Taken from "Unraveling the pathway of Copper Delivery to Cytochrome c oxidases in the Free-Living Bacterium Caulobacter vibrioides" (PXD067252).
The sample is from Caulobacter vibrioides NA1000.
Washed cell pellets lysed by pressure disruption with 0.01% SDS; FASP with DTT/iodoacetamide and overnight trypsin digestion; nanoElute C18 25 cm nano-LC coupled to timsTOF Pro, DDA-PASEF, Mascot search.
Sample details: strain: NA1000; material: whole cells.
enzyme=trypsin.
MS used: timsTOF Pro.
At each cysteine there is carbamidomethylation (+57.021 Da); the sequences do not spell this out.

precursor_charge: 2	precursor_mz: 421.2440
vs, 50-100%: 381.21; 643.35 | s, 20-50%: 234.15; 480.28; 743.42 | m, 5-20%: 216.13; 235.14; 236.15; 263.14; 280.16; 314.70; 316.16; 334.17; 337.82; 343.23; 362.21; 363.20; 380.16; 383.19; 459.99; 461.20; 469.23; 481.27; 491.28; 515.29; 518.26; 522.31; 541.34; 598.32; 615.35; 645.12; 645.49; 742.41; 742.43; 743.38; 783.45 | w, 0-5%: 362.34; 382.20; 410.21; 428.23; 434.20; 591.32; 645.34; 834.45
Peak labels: 216.13: y2-H2O, 234.15: y2, 334.17: internal VFS, 362.21: b3, 381.21: y3, 410.21: internal YVF, 480.28: y4, 643.35: y5, 742.41: y6
Hits:
1. VVYVFSK (secure)
Modifications: none | Monoisotopic mass: 840.4745 Da | Precursor mass error: -1.3 ppm | Intensity explained: 47% | Cleavages seen: 5 of 6 | Protein's organism: Caulobacter vibrioides | Observed mass: 840.473 Da